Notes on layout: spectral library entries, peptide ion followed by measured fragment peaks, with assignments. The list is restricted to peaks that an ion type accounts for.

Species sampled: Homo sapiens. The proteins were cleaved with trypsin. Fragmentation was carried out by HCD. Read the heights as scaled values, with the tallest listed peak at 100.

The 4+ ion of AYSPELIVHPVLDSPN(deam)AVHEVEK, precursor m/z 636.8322
1110.544 (8.7) [y10]
1023.505 (22.6) [y9]
999.042 (10.7) [y18++]
926.455 (21.5) [y8]
836.417 (9.8) [y15++]
770.741 (7.5) [y21+++]
768.392 (17.2) [y14++ 13C]
767.890 (16.1) [y14++]
741.731 (12.4) [y20+++]
740.388 (10.6) [y6]
666.360 (8.1) [y18+++]
641.324 (16.7) [y5]
578.303 (9.4) [y21++++]
556.797 (20.5) [y20++++ 13C]
556.547 (21.2) [y20++++]
556.277 (9.4) [y10++ 13C]
555.774 (8.5) [y10++]
512.261 (39.0) [y9++]
340.186 (8.2) [PEL internal]
322.139 (18.3) [b3]
314.135 (8.3) [SPE internal]
235.107 (45.6) [b2]
207.113 (100.0) [a2]
147.113 (16.7) [y1]
136.076 (82.9) [imm(Y)]
130.066 (7.0) [y2-NH3++]
129.102 (14.5) [y1-H2O]
110.072 (16.7) [imm(H)]
102.055 (8.3) [imm(E)]
Confidence: near certain